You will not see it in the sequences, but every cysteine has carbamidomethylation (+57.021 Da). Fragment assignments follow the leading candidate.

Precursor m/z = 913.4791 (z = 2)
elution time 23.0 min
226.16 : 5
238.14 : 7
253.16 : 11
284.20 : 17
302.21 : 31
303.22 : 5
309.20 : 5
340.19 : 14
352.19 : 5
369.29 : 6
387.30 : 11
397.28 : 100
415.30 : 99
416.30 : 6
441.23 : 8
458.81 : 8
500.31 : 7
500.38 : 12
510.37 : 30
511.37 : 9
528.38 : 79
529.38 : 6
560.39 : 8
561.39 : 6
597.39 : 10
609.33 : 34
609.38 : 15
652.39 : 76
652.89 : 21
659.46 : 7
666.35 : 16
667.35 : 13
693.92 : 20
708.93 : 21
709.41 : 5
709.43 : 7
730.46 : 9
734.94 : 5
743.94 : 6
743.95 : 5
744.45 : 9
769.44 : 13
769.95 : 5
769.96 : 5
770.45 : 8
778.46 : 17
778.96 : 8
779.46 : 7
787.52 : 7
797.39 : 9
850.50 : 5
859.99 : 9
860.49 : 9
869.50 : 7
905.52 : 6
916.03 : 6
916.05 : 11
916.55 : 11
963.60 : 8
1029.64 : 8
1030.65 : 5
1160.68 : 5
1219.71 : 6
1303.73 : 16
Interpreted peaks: 253.16 -> y2; 340.19 -> y3; 441.23 -> y4; 609.33 -> y6; 666.35 -> y7; 797.39 -> y8; 560.39 -> b5; 659.46 -> b6; 787.52 -> b7; 916.55 -> b8; 458.81 -> b8++; 1029.64 -> b9; 1160.68 -> b10; 743.94 -> b14++; 769.44 -> b7-H2O; 1030.65 -> b9 iso1
Possible peptides:
1. VPIHIVQELMGPATSYA (0.99)
Chemical formula: C83H132N20O24S; Mass error: -0.4 ppm; Matched intensity: 18%; Cleavages seen: 10 of 16; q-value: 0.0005; Source protein: Transcriptional modulator WTM1 (WTM1, Q12363); Residues: 140-156; Species: Saccharomyces cerevisiae; Order taken from the database: V1-I5, P12-A13, Y16-A17

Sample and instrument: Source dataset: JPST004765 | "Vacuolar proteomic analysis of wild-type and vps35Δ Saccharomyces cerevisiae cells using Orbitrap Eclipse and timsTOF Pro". Sample organism: Saccharomyces cerevisiae. Recorded for this sample: strain: BY4741; material: isolated vacuoles; genotype: vps35 deletion; time: stationary phase. Protease used: trypsin. The fragment scans are low resolution (about ±0.5 m/z).